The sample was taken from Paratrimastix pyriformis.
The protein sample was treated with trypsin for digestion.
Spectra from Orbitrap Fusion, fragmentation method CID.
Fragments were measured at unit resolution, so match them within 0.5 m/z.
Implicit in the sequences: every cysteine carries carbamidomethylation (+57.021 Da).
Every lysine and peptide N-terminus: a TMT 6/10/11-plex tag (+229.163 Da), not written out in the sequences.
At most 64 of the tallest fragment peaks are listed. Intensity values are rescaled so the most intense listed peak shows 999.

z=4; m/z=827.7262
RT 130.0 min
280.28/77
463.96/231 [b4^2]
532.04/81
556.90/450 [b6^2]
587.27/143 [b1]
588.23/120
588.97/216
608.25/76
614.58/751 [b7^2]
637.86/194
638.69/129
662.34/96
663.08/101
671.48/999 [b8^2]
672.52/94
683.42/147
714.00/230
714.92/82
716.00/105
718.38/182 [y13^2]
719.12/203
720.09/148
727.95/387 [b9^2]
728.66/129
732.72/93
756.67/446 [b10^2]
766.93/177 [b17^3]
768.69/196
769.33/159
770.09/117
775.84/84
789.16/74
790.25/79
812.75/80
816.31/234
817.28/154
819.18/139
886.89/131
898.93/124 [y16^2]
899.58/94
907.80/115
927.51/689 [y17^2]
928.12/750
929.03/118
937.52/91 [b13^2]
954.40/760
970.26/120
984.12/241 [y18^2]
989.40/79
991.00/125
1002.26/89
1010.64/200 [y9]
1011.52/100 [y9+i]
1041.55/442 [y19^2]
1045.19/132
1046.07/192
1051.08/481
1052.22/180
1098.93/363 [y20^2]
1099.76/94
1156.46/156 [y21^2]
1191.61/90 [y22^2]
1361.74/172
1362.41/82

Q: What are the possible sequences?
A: KPLEADDNIGFLTPATRPAAIQELLR (0.99)

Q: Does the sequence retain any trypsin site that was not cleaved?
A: Zero missed sites.

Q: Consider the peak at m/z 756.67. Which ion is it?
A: The signal at m/z 756.67 corresponds to b10^2, namely the first 10 residues (KPLEADDNIG), charge 2+.